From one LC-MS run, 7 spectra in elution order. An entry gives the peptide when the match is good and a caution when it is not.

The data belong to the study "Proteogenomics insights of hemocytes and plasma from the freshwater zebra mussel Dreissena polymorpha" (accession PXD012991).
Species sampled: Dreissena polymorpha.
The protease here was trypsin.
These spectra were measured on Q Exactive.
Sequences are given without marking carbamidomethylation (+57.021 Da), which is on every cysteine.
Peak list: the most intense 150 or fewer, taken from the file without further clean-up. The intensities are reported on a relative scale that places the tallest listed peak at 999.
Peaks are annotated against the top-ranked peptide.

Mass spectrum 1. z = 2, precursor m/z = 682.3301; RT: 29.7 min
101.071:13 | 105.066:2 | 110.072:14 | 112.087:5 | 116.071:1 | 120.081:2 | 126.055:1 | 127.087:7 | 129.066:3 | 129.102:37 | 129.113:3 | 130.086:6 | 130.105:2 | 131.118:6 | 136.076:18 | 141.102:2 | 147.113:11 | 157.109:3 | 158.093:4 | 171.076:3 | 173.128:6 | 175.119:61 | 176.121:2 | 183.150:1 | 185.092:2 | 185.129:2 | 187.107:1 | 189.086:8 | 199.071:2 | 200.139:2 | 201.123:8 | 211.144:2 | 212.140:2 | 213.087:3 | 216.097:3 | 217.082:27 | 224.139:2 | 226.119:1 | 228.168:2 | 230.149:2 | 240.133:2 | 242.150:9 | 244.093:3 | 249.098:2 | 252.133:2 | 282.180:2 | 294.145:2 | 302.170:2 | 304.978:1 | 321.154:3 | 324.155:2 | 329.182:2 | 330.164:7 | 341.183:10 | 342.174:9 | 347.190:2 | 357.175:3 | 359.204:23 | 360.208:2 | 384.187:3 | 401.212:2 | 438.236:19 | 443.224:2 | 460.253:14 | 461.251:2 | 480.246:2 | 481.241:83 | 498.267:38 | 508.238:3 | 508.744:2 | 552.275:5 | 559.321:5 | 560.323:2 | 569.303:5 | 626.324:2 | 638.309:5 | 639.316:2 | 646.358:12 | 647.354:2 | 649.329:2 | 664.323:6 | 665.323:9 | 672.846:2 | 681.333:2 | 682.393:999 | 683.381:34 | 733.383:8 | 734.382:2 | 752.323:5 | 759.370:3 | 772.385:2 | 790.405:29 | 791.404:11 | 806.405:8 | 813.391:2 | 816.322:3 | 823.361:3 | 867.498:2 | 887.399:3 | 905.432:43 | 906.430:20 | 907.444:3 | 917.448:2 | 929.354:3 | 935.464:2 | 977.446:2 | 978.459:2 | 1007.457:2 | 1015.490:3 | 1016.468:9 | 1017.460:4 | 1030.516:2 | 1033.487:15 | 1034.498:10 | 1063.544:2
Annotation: y1 at 175.119 | y9 at 905.432 | y8 at 790.405 | b2 at 217.082 | y3 at 359.204 | y9 iso1 at 906.430 | y10 at 1033.487 | y4 at 460.253 | immonium Q at 101.071 | y6 at 646.358 | y8 iso1 at 791.404 | y10 iso1 at 1034.498 | y10-17 at 1016.468 | y3-17 at 342.174 | y7 at 733.383 | a2 at 189.086 | b3 at 330.164 | immonium R-17 at 112.087 | y5 at 559.321 | y1-17 at 158.093 | y1-18 at 157.109 | immonium R at 129.113 | y10-18^2 at 508.238 | internal DLQ at 357.175 | y4-17 at 443.224 | y3 iso1 at 360.208 | y10-18^2 iso1 at 508.744 | y7 iso1 at 734.382 | b2-18 at 199.071 | a3 at 302.170 | y5 iso1 at 560.323 | y1 iso1 at 176.121
Best hit: TDLQDGSSVTPSR picked at isotope +1
Probability: 0.99
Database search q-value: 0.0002 | Species: Dreissena polymorpha | Observed mass: 1362.646 Da (M+1 peak) | Stretches of unproven order: T1-D2, P11-S12

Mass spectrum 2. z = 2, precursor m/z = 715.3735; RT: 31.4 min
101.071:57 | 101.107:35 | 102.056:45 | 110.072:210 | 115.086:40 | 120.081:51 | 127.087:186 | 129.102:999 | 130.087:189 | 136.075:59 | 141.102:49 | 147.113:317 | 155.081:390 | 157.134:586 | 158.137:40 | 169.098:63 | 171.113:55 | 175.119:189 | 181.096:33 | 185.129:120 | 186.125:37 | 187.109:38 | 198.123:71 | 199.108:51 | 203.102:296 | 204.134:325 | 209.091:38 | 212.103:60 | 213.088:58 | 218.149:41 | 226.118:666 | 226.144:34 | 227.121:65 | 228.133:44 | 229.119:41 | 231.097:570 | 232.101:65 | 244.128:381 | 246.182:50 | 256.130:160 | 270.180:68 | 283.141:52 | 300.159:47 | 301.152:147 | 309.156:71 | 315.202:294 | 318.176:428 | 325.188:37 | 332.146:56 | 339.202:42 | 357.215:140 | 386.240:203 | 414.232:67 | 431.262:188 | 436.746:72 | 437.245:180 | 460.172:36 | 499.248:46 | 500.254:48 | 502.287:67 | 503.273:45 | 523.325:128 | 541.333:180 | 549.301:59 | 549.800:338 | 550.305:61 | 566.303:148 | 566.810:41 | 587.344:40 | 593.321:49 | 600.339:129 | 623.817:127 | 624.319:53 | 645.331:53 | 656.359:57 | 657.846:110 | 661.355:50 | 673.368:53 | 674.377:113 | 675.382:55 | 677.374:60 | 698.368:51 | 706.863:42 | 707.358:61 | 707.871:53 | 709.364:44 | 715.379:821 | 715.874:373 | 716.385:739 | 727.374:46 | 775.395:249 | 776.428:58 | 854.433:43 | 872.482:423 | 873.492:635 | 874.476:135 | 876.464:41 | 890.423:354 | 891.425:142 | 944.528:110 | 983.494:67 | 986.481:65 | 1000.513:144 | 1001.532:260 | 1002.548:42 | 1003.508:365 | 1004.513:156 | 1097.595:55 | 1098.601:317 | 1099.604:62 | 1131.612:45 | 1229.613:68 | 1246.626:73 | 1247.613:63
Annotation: y1-18 at 129.102 | y8 iso1 at 873.492 | b2 at 231.097 | y8 at 872.482 | y11^2 iso1 at 549.800 | y11 iso1 at 1098.601 | y1 at 147.113 | a2 at 203.102 | y1-17 at 130.087 | y8^2 iso1 at 437.245 | y3-17 at 357.215 | y6 at 674.377 | y8^2 at 436.746 | b2 iso1 at 232.101 | y11 iso2 at 1099.604 | y11^2 iso2 at 550.305 | y11^2 at 549.301 | b2-18 at 213.088 | immonium Q at 101.071 | b3 at 332.146 | y11 at 1097.595 | y6 iso1 at 675.382 | y2 at 246.182 | immonium E at 102.056 | y5 at 587.344 | immonium K at 101.107
Best hit: TETPGAPTSNVQVK picked at isotope +1
Probability: 0.99
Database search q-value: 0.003 | Observed mass: 1428.732 Da (M+1 peak) | Stretches of unproven order: T1-E2, P4-A6, P7-T8, N10-Q12

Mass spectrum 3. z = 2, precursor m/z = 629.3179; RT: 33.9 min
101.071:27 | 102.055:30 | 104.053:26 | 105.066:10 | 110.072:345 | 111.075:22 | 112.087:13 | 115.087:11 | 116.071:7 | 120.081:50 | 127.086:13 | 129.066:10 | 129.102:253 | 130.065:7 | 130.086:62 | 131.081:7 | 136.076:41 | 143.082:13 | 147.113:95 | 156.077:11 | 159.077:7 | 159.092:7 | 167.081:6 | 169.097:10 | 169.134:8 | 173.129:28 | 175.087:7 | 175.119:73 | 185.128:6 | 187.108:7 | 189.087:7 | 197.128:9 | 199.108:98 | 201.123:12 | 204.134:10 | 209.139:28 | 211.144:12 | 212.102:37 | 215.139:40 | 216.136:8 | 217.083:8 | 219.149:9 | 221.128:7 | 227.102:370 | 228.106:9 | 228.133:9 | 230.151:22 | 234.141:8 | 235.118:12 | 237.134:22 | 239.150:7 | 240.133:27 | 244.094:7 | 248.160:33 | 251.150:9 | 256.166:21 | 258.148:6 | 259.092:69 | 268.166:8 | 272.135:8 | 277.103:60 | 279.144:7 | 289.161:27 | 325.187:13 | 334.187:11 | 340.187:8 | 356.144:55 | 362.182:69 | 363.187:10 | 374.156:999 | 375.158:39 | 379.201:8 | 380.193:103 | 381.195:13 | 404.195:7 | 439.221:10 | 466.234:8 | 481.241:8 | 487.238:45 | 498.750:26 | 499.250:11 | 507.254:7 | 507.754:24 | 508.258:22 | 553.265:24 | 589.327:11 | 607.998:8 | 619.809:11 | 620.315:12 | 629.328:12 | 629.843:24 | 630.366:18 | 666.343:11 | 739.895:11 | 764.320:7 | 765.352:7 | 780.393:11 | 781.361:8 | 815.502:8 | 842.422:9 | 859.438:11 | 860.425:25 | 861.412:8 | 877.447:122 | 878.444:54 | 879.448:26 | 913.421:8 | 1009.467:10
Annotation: immonium H at 110.072 | y1-18 at 129.102 | y8 at 877.447 | b3 at 380.193 | y1 at 147.113 | b3-18 at 362.182 | y1-17 at 130.086 | y8 iso1 at 878.444 | a2 at 215.139 | y2 at 248.160 | a1 at 102.055 | immonium M at 104.053 | y9-18^2 at 498.750 | y8 iso2 at 879.448 | b8-18 at 860.425 | y5 at 553.265 | y9^2 at 507.754 | y9^2 iso1 at 508.258 | immonium H iso1 at 111.075 | y2-18 at 230.151 | internal PNI at 325.187 | b3 iso1 at 381.195 | precursor-18^2 iso1 at 620.315 | y6 at 666.343 | y8-18 at 859.438 | y7 at 780.393 | precursor-18^2 at 619.809 | internal PNISS at 499.250 | b3-18 iso1 at 363.187 | b9 at 1009.467 | y8^2 at 439.221 | y4 at 466.234 | y3 at 379.201 | b8-17 at 861.412
Best hit: EIHPNISSMTK picked at isotope +1
Probability: 0.99
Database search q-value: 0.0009 | Species: Dreissena polymorpha | Observed mass: 1256.621 Da (M+1 peak) | Stretches of unproven order: E1-I2

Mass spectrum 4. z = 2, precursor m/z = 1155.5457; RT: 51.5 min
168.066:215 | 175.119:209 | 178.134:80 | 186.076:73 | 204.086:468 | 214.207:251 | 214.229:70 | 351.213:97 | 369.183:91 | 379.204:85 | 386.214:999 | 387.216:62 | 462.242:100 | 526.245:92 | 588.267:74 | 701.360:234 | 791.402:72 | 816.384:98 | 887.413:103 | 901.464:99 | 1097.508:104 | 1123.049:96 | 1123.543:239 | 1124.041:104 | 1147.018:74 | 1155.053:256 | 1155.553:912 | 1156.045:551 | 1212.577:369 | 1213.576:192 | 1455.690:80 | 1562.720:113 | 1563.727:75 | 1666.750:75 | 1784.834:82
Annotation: y3 at 386.214 | y11 at 1212.577 | precursor-64^2 iso1 at 1123.543 | y6 at 701.360 | y1 at 175.119 | y11 iso1 at 1213.576 | b10 at 1097.508 | precursor-64^2 iso2 at 1124.041 | y8 at 887.413 | b5-64 at 462.242 | y7 at 816.384 | a4 at 351.213 | precursor-64^2 at 1123.049 | b5 at 526.245 | y3-17 at 369.183 | b4 at 379.204 | y5 at 588.267 | b8-64 at 791.402 | y3 iso1 at 387.216
Best hit: LAGHM(+15.99)LTDQNPDIADLSDPNR picked at isotope +1
Probability: 0.80
Lower-ranked matches: LAGHM(+15.99)LTDQN(+0.98)PDIADLSDPNR (confidence 0.05)
A deamidated peptide is hard to tell from a heavier isotope of the unmodified one.
Species: Dreissena polymorpha | Observed mass: 2309.077 Da (M+1 peak)

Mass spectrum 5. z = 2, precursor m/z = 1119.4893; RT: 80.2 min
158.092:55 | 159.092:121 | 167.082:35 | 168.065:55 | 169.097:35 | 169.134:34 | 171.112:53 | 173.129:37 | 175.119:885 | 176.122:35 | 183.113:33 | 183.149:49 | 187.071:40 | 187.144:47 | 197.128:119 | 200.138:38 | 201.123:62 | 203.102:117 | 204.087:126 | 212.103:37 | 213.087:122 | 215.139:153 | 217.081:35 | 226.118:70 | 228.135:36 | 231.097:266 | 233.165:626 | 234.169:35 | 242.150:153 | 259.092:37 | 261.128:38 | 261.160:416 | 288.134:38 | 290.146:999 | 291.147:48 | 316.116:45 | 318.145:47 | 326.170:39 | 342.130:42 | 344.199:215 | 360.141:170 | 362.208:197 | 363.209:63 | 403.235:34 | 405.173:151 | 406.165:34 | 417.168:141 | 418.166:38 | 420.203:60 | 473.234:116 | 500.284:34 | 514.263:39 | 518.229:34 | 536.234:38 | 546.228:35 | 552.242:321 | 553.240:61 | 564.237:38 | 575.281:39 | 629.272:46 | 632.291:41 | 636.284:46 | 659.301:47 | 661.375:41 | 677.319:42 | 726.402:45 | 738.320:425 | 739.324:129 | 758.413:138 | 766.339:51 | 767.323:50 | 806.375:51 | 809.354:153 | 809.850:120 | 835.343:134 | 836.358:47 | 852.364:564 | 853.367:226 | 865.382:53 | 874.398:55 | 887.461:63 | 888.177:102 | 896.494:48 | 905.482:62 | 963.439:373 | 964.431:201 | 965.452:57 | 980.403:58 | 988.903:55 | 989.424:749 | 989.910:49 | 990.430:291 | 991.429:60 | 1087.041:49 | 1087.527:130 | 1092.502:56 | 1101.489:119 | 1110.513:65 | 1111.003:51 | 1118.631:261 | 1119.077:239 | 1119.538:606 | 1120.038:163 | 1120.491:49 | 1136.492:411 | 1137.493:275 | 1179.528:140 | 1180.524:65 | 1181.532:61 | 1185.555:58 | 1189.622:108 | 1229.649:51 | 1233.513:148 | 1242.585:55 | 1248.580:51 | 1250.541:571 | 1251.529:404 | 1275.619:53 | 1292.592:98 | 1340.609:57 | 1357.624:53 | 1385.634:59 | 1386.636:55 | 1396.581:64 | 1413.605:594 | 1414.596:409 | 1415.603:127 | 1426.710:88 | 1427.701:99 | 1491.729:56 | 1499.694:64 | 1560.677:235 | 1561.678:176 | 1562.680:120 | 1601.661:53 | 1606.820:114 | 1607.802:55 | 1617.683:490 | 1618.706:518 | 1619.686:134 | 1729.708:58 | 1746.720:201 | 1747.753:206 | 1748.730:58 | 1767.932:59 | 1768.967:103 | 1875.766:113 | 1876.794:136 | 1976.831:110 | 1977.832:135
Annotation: y2 at 290.146 | y1 at 175.119 | y7 at 989.424 | a2 at 233.165 | y10 at 1413.605 | y9 at 1250.541 | y6 at 852.364 | y12 at 1617.683 | y5 at 738.320 | b2 at 261.160 | y8 at 1136.492 | y10 iso1 at 1414.596 | y4 at 552.242 | y7 iso1 at 990.430 | y8 iso1 at 1137.493 | internal TE at 231.097 | y11 at 1560.677 | y6 iso1 at 853.367 | b3-18 at 344.199 | y13 at 1746.720 | b3 at 362.208 | y11 iso1 at 1561.678 | internal TEE at 360.141 | internal LT at 215.139 | y12^2 at 809.354 | y3 at 405.173 | y9-17 at 1233.513 | y15 iso1 at 1977.832 | y6-17 at 835.343 | y5 iso1 at 739.324 | y10 iso2 at 1415.603 | internal TE-18 at 213.087 | immonium W at 159.092 | y12^2 iso1 at 809.850 | y11 iso2 at 1562.680 | internal LT-18 at 197.128 | b9 at 1101.489 | internal TE-28 at 203.102 | b4-18 at 473.234 | y14 at 1875.766 | y15 at 1976.831 | y10-17 at 1396.581 | b3 iso1 at 363.209 | y7 iso2 at 991.429 | b11 at 1385.634 | y13-17 at 1729.708 | y15-17^2 at 980.403 | b11 iso1 at 1386.636 | y1-17 at 158.092 | y15^2 at 988.903 | a11 at 1357.624 | b10 at 1248.580 | b7-18 at 806.375 | y2 iso1 at 291.147 | internal LT-28 at 187.144 | b6-18 at 659.301 | internal EEG at 316.116 | internal TEE-18 at 342.130 | b6 at 677.319 | internal EG at 187.071 | internal EE at 259.092 | a2 iso1 at 234.169 | y1 iso1 at 176.122
Best hit: FLTEEGFYNFHNWFDDR picked at isotope +1
Probability: 0.99
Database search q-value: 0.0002 | Species: Dreissena polymorpha | Observed mass: 2236.964 Da (M+1 peak) | Stretches of unproven order: F1-L2

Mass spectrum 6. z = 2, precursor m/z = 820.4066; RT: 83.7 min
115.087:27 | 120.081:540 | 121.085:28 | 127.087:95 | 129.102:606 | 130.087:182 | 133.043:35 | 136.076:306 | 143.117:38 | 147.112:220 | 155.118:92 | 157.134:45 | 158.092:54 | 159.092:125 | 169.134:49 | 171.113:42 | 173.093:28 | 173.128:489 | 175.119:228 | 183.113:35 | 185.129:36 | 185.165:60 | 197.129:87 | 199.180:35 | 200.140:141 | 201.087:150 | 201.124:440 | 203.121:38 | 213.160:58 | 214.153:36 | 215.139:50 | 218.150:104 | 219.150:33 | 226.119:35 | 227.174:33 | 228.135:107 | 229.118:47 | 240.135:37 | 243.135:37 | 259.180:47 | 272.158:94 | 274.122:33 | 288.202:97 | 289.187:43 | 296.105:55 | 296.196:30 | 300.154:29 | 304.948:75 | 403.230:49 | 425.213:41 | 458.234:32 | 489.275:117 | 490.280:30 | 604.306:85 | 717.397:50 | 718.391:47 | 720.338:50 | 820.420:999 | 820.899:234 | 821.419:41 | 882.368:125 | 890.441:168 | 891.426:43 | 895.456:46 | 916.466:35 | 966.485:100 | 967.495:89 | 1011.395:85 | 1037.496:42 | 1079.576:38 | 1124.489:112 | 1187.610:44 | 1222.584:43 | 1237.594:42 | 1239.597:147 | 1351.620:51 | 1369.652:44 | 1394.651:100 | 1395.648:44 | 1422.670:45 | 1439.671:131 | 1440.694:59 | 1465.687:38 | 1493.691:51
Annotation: y1-18 at 129.102 | a2 at 173.128 | b2 at 201.124 | y1 at 147.112 | y1-17 at 130.087 | y11 at 1239.597 | y2-18 at 200.140 | y13 at 1439.671 | b8 at 882.368 | b10 at 1124.489 | y2 at 218.150 | a13 at 1394.651 | y9 at 966.485 | b3 at 272.158 | y9 iso1 at 967.495 | b9 at 1011.395 | b12 at 1351.620 | b14 at 1493.691 | y13^2 at 720.338 | y4 at 403.230 | y8 at 895.456 | b13 at 1422.670 | a13 iso1 at 1395.648 | y11-17 at 1222.584 | y3 at 289.187 | b11 at 1237.594 | a14 at 1465.687 | y10 at 1079.576 | immonium C(cam) at 133.043 | b2-18 at 183.113
Best hit: SIAECLADELINAAK with a sodium ion in place of a proton (+21.982 Da) (unlocalised)
Probability: 0.90
Species: Dreissena polymorpha | Observed mass: 1638.799 Da

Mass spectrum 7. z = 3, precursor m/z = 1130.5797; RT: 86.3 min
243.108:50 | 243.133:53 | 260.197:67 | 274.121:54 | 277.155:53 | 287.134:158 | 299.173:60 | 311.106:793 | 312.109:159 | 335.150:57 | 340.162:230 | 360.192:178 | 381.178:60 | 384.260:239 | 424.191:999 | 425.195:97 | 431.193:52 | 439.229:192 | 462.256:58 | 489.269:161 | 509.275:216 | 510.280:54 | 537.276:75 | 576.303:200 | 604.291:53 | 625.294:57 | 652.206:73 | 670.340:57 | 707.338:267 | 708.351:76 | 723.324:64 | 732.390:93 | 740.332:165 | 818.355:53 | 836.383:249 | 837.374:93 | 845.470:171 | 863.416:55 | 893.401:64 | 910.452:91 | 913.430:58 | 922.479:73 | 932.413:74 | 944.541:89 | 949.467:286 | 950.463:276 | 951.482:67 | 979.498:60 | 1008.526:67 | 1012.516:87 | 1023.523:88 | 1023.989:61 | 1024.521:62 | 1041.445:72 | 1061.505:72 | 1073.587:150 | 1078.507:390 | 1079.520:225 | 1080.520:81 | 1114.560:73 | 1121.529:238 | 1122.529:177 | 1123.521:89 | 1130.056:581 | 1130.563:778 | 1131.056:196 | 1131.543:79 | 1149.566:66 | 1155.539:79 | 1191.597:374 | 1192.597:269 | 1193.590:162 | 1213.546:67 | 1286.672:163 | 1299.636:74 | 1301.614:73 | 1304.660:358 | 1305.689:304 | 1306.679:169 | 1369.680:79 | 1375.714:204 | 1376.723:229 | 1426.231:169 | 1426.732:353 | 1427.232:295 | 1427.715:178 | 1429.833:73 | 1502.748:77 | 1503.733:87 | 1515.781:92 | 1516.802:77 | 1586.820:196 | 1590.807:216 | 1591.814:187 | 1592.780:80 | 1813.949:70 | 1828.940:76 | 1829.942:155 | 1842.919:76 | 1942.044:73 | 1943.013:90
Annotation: b3 at 424.191 | b2 at 311.106 | y26^2 at 1426.732 | y26^2 iso1 at 1427.232 | internal PNQ at 340.162 | y15 at 1586.820 | internal PNQV at 439.229 | b3-64 at 360.192 | y8 at 845.470 | internal PNQVWD at 740.332 | y12 at 1286.672 | y5 at 489.269 | b2 iso1 at 312.109 | y17 at 1829.942 | y10 at 1073.587 | b3 iso1 at 425.195 | y7 at 732.390 | y14 at 1515.781 | y18 at 1943.013 | y9 at 944.541 | y25-17^2 at 1369.680 | b4 at 537.276 | y21^2 at 1114.560 | y6 at 604.291
Best hit: YM(+15.99)LLPNQVWDGIIN(+0.98)QATQNVEVLKDGDAVK picked at isotope +1
Probability: 0.40
Lower-ranked matches: YM(+15.99)LLPNQVWDGIINQATQNVEVLKDGDAVK picked at isotope +2 (confidence 0.20); YM(+15.99)LLPN(+0.98)QVWDGIINQATQNVEVLKDGDAVK picked at isotope +1 (confidence 0.15); YM(+15.99)LLPNQVWDGIINQ(+0.98)ATQNVEVLKDGDAVK picked at isotope +1 (confidence 0.10)
A deamidated peptide is hard to tell from a heavier isotope of the unmodified one.
Species: Dreissena polymorpha | Observed mass: 3388.717 Da (M+1 peak)